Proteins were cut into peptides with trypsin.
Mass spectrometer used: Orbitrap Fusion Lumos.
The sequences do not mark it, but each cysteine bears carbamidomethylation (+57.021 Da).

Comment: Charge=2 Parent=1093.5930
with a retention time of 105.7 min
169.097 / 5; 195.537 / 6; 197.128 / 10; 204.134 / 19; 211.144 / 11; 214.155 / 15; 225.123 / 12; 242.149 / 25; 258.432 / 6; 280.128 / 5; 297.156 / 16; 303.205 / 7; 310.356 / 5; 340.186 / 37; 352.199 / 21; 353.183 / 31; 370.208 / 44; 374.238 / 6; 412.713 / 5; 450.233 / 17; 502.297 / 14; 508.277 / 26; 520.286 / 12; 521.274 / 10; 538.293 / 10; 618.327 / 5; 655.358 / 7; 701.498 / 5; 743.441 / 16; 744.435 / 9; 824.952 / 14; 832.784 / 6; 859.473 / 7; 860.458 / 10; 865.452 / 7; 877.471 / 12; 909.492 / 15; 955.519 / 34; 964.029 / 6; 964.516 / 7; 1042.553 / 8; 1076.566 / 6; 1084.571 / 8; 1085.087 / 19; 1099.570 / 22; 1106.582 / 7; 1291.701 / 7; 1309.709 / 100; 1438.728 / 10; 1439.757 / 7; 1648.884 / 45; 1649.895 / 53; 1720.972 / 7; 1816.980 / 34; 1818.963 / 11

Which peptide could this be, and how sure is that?
QLQPAPLEPLGSPDAGLGAAVGK 99%

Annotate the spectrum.
y15 (1309.709) | y18 isotope (1649.895) | y18 (1648.884) | b3 (370.208) | internal PLE (340.186) | y20 (1816.980) | y11 (955.519) | b3-NH3 (353.183) | internal PAPLE (508.277) | b2 (242.149) | y13 (1099.570) | b3-H2O (352.199) | prec-NH3 2+ (1085.087) | y2 (204.134) | b4-NH3 (450.233) | y9 (743.441) | internal QPA (297.156) | a2 (214.155) | y18 2+ (824.952) | y6 (502.297) | b8 (877.471) | b5-H2O (520.286) | b2-NH3 (225.123) | internal PL (211.144) | b5-NH3 (521.274) | b5 (538.293) | y19 2+ (860.458) | y12 (1042.553) | y3 (303.205) | y15 2+ (655.358) | y21-NH3 2+ (964.516) | b8-H2O (859.473) | y15-H2O (1291.701) | y21-H2O 2+ (964.029) | y4 (374.238) | b6-NH3 (618.327) | internal PA (169.097)

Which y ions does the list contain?
y2, y3, y4, y6, y9, y11, y12, y13, y15, y18, y19 and y20.

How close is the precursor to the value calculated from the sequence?
Against the calculated m/z of 1093.5944, the error is -1.3 ppm.